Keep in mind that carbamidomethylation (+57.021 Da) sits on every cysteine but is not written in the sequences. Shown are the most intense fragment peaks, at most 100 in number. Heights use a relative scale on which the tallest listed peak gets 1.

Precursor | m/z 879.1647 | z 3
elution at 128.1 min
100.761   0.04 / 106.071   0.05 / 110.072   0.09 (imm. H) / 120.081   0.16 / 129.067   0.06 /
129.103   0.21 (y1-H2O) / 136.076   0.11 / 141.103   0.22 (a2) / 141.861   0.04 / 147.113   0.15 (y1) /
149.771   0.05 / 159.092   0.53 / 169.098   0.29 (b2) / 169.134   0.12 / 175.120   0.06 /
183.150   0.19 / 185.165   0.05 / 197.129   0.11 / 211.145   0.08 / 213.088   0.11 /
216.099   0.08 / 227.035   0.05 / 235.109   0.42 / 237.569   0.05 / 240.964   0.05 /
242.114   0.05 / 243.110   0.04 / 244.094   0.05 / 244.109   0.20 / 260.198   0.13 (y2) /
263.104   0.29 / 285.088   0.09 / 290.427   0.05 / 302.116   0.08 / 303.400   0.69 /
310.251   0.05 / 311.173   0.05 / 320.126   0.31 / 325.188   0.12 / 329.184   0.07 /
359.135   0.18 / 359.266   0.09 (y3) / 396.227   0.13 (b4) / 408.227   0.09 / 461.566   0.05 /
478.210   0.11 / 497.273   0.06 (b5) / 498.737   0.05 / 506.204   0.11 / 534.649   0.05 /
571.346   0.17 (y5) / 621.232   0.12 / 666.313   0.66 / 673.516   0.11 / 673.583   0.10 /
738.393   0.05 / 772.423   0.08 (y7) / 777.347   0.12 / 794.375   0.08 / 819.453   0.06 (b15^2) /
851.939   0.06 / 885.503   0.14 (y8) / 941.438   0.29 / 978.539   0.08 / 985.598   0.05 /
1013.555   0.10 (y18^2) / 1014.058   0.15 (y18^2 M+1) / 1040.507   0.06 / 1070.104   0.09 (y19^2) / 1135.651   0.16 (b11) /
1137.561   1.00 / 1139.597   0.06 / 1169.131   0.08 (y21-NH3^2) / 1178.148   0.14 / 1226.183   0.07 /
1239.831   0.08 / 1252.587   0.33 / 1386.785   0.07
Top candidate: APINTLALQNVDHLHILSNPDVLK
Confidence in the match: 99%
Competing matches: none
Monoisotopic mass: 2634.4493 Da
Precursor error: +8.7 ppm
Explained intensity: 22%
Bond coverage: 12 of 23
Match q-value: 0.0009
Residues the ladder does not order: A1-P2, I3-N4, A7-V11, D12-H15, S18-N19, P20-D21
Probable co-eluting peptide: DFGWDPVFQPSGYDK [z=2] - 263.104 b2, 320.126 b3, 506.204 b4, 621.232 b5, 666.313 y6, 794.375 y7, 941.438 y8, 1040.507 y9, 1137.561 y10, 1252.587 y11

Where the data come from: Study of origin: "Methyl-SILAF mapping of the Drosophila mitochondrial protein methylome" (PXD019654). The biological material was derived from Drosophila melanogaster. The proteins were cleaved with trypsin. Precursor fragmentation: HCD.